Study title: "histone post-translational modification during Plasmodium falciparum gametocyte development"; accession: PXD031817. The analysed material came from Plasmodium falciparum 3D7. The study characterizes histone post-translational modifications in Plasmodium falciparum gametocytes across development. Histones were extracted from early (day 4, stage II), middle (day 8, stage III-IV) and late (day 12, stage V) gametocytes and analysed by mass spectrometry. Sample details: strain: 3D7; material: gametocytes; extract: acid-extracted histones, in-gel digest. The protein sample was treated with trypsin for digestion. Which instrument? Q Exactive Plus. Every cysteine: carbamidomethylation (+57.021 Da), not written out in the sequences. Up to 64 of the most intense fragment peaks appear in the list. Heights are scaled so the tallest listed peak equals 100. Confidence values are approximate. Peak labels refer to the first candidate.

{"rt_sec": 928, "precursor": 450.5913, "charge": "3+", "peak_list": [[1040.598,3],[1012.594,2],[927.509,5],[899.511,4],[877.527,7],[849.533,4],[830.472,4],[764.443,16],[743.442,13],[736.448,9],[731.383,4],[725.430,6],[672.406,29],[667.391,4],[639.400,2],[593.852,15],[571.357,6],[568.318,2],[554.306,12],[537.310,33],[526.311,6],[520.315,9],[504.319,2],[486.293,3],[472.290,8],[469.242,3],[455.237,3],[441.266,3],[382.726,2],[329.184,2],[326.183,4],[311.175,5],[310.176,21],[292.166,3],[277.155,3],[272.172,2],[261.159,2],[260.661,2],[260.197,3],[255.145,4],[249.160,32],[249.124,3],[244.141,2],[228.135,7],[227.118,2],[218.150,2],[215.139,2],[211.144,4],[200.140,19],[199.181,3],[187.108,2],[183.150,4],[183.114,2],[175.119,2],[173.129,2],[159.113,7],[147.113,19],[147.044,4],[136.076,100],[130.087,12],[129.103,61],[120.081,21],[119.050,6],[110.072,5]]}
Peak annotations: 147.113 -> y1+ +K, 310.176 -> y2+ +Y, 520.315 -> y4+ +PI, 260.661 -> y4++, 830.472 -> y7+ +PNV, 537.310 -> y9++ +SR, 593.852 -> y10++ +I, 277.155 -> b2+ +YI, 731.383 -> b6+, 927.509 -> b8+ +VP, 1040.598 -> b9+ +I, 129.103 -> y1-H2O+, 130.087 -> y1-NH3+, 292.166 -> y2-H2O+, 249.160 -> a2+, 899.511 -> a8+, 1012.594 -> a9+, 183.150 -> int. PI-CO, 211.144 -> int. PI, 244.141 -> int. SR, 311.175 -> int. PNV, 455.237 -> int. SRPN, 136.076 -> immonium Y
Candidates:
  YISRPNVPIYK	99%
Mods: none
Theoretical neutral mass: 1348.7503 Da
Explained intensity: 59%
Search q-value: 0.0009
Protein's organism: Plasmodium falciparum
Measured neutral mass: 1348.752 Da
Residues the ladder does not order: S3-R4, P5-N6